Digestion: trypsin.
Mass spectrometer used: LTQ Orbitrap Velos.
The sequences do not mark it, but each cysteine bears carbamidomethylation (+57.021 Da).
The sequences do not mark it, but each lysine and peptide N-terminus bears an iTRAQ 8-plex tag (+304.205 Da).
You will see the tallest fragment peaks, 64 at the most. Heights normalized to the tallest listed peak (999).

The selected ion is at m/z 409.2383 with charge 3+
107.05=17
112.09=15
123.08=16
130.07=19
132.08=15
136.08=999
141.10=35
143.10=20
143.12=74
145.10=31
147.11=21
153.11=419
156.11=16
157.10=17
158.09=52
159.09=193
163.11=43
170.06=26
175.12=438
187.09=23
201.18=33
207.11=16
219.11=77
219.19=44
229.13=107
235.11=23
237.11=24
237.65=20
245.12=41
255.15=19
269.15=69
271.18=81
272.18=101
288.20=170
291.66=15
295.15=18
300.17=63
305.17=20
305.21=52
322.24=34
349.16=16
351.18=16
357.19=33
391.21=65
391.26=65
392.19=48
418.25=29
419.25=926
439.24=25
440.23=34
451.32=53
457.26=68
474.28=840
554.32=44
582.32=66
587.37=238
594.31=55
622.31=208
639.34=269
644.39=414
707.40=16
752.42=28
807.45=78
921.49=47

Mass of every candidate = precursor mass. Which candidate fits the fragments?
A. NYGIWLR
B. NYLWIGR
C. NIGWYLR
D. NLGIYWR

Which one? A, NYGIWLR. Number of matched b and y ions: 11 for A, 5 for B, 4 for C and 3 for D.

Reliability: 99%
Identified fragments:
* 112.09 = imm. R-NH3
* 136.08 = imm. Y
* 158.09 = y1-NH3
* 159.09 = imm. W
* 175.12 = y1
* 229.13 = y3-NH3^2
* 237.65 = y3^2
* 271.18 = y2-NH3
* 272.18 = internal IW-CO
* 288.20 = y2
* 300.17 = internal IW
* 305.21 = whole tag
* 357.19 = internal GIW
* 391.26 = a1
* 419.25 = b1
* 457.26 = y3-NH3
* 474.28 = y3
* 554.32 = a2
* 582.32 = b2
* 587.37 = y4
* 622.31 = b3-NH3
* 639.34 = b3
* 644.39 = y5
* 752.42 = b4
* 807.45 = y6